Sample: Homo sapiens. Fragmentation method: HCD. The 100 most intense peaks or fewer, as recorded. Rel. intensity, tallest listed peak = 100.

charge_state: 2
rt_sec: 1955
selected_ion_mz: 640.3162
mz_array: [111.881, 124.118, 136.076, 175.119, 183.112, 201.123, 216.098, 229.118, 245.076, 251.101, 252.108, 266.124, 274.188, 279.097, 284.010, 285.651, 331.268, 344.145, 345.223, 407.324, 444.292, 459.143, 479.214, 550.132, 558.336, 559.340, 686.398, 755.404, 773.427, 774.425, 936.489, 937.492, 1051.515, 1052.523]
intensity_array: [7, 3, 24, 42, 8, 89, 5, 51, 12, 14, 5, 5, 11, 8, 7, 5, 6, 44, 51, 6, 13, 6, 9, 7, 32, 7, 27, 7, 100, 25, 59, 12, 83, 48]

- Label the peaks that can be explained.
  {"175.119": "y1+", "274.188": "y2+", "345.223": "y3+", "444.292": "y4+", "558.336": "y5+", "686.398": "y6+", "773.427": "y7+", "936.489": "y8+", "1051.515": "y9+", "229.118": "b2+", "344.145": "b3+", "201.123": "a2+", "216.098": "int(SQ)", "245.076": "int(ED)", "251.101": "int(YS)", "279.097": "int(DY)", "136.076": "imm(Y)", "559.340": "y5+ M+1", "774.425": "y7+ M+1", "937.492": "y8+ M+1", "1052.523": "y9+ M+1"}

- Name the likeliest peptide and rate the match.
  VEDYSQNVAVR (99%)

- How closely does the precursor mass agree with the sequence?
  A theoretical m/z of 640.3175 puts the error at -2.0 ppm.